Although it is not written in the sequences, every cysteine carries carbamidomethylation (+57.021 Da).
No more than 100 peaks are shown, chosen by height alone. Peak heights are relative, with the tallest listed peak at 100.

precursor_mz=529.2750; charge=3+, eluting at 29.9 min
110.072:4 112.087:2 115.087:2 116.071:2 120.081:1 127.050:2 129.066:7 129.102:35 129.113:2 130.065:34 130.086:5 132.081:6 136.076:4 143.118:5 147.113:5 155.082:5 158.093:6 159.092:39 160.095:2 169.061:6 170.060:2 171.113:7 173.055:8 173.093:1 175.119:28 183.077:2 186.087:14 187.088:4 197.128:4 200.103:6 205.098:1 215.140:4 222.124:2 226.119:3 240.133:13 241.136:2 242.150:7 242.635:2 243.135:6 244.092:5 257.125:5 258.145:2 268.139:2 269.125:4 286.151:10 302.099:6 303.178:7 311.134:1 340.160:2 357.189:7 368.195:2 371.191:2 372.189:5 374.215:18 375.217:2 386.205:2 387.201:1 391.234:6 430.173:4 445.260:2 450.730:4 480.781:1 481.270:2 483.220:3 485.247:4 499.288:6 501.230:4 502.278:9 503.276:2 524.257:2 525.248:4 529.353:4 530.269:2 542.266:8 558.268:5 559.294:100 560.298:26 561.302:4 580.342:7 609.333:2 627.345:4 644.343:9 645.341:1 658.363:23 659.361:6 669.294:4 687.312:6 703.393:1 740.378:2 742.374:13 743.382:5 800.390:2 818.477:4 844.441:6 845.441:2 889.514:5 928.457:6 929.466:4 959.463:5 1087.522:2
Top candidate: GAIEKQDWVGQAQR
Confidence: secure, 99%
Elemental formula: C68H108N22O22
Backbone bonds with an ion: 12 of 13
Protein: Large ribosomal subunit protein bL19 (rplS, A0A1I7NT53)
Position in protein: 201-214
Neutral mass: 1584.803 Da
Assignments: 112.087: imm. R-NH3; 129.066: b2; 129.113: imm. R; 158.093: y1-NH3; 159.092: imm. W; 160.095: imm. W 13C; 175.119: y1; 186.087: internal GQ; 200.103: internal QA; 215.140: internal IE-CO; 240.133: internal EK-H2O; 241.136: internal EK-H2O 13C; 242.150: b3; 243.135: internal IE; 244.092: internal QD; 257.125: internal GQA; 258.145: internal EK; 286.151: y2-NH3; 303.178: y2; 357.189: y3-NH3; 368.195: internal EKQ-H2O; 371.191: b4; 372.189: internal KQD; 374.215: y3; 375.217: y3 13C; 386.205: internal EKQ; 430.173: internal QDW; 481.270: b5-H2O; 485.247: y4-NH3; 499.288: b5; 501.230: internal EKQD; 502.278: y4; 503.276: y4 13C; 542.266: y5-NH3; 558.268: internal KQDW; 559.294: y5; 560.298: y5 13C; 561.302: y5 13C2; 609.333: b6-H2O; 627.345: b6; 658.363: y6; 659.361: y6 13C; 742.374: b7; 743.382: b7 13C; 844.441: y7; 845.441: y7 13C; 928.457: b8; 929.466: b8 13C; 959.463: y8; 1087.522: y9

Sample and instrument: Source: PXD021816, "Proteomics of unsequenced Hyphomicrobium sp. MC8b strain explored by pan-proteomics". Sample source (organism): Hyphomicrobium sp. MC8b. Proteins were subjected to digestion with trypsin. Analysis was carried out on Q Exactive HF.